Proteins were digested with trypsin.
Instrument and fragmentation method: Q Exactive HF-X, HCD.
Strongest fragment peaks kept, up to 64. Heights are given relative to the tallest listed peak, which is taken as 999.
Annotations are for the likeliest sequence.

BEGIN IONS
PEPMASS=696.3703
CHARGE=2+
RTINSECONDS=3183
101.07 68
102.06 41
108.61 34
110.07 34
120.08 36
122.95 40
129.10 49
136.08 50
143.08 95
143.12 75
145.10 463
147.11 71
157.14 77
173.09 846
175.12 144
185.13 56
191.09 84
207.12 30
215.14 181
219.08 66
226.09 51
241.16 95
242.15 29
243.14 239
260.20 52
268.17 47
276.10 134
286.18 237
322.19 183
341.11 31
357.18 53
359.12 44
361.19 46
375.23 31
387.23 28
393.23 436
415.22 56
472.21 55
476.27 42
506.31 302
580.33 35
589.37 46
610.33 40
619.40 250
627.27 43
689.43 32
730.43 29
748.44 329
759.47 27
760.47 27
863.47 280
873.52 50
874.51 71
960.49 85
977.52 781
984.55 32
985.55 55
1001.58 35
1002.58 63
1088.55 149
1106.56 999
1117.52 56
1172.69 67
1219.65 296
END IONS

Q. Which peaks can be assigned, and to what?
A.
175.12,y1
322.19,y2
393.23,y3
506.31,y4
619.40,y5
748.44,y6
863.47,y7
977.52,y8
1106.56,y9
1219.65,y10
610.33,y10(2+)
173.09,b2
286.18,b3
415.22,b4
730.43,y6-H2O
960.49,y8-NH3
1088.55,y9-H2O
268.17,b3-H2O
627.27,b6-NH3
145.10,a2
387.23,a4
157.14,int. AI-CO
185.13,int. AI
215.14,int. IE-CO
243.14,int. IE
341.11,int. END-H2O
357.18,int. IEN
359.12,int. END
472.21,int. IEND
102.06,imm(E)
120.08,imm(F)

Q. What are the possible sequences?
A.
* TAIENDELLAFR | firm, 99%
Probably co-isolated: SMGIQNAVLTDLK [z=2] - y1 147.11, b2 219.08, y2 260.20, b3 276.10, y3 375.23, y4 476.27, y5 589.37, y7 759.47, y8 873.52, y9 1001.58